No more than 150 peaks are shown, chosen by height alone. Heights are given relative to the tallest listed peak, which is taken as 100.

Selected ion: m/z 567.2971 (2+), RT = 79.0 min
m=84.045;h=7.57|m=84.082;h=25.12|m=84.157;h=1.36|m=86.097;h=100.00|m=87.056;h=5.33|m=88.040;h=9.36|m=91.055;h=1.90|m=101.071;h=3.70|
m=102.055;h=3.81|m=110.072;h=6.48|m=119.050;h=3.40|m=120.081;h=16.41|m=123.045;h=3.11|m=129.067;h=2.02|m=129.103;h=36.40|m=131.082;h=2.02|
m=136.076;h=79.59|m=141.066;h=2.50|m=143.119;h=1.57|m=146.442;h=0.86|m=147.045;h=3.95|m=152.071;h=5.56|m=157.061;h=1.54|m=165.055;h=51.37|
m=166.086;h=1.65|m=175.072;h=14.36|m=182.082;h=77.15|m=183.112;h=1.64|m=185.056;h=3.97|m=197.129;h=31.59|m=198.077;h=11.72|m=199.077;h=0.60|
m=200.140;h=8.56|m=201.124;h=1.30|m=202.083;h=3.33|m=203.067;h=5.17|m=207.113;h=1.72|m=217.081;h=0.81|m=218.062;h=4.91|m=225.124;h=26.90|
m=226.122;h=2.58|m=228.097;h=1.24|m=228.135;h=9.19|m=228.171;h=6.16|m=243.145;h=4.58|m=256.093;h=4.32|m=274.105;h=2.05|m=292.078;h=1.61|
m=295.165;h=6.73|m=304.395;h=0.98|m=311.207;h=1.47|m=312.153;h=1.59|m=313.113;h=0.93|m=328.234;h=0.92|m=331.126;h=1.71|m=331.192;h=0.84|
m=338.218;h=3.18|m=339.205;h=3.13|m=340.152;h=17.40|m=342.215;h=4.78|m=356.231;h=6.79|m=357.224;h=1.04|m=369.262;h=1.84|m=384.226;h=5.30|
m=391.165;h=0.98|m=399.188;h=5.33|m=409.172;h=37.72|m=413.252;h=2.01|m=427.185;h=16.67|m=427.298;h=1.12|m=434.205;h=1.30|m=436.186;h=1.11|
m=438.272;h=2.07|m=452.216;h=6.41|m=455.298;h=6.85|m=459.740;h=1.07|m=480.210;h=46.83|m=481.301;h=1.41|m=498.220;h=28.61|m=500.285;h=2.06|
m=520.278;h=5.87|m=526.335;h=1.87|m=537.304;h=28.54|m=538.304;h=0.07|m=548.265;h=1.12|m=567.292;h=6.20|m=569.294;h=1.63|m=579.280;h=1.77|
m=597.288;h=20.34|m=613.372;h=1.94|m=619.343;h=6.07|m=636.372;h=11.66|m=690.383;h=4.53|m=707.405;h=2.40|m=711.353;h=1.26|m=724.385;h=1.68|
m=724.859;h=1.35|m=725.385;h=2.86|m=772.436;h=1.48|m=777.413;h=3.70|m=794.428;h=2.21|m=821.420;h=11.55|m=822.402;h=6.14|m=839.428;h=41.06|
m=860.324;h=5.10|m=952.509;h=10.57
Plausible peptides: {"[-17.0265]-QLDSAVKNLY": "99%"}
Mods: cyclisation to pyroglutamate on the N-terminus
Molecular formula: C51H80N12O17
Intensity explained: 77%
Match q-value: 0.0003
Species: Homo sapiens
Neutral mass: 1132.580 Da
Peak labels: 86.097 (immonium L/I) | 136.076 (immonium Y) | 182.082 (y1) | 480.210 (b5-H2O) | 839.428 (b8) | 409.172 (b4-H2O) | 197.129 (a2) | 498.220 (b5) | 537.304 (y4) | 225.124 (b2) | 84.082 (immonium K-NH3) | 597.288 (b6) | 340.152 (b3) | 427.185 (b4) | 175.072 (int DS-CO) | 636.372 (y5) | 821.420 (b8-H2O) | 952.509 (b9) | 88.040 (immonium D) | 228.135 (int NL) | 200.140 (int NL-CO) | 84.045 (a1) | 455.298 (int VKNL) | 356.231 (int KNL) | 295.165 (y2) | 567.292 (precursor++) | 228.171 (int VK) | 822.402 (b8-NH3) | 619.343 (y5-NH3) | 520.278 (y4-NH3) | 399.188 (a4) | 87.056 (immonium N) | 203.067 (int DS) | 342.215 (int VKN) | 243.145 (int KN) | 690.383 (y6-NH3) | 256.093 (int DSA-H2O) | 185.056 (int DS-H2O) | 777.413 (y7-NH3) | 101.071 (immonium Q) | 725.385 (b7) | 707.405 (y6) | 274.105 (int DSA) | 413.252 (int AVKN) | 579.280 (b6-H2O) | 207.113 (b2-H2O) | 569.294 (a6) | 312.153 (a3) | 538.304 (y4 isotope)

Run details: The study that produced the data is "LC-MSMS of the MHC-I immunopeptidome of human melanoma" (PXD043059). Species of origin: Homo sapiens. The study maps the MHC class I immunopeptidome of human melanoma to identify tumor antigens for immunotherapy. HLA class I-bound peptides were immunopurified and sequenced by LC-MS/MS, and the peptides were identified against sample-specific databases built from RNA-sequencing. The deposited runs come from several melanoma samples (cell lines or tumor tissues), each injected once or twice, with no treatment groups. Sample conditions: extract: MHC class I immunoprecipitated peptides. The peptides under study were measured in the absence of a protease digestion step. Data acquired on orbitrap.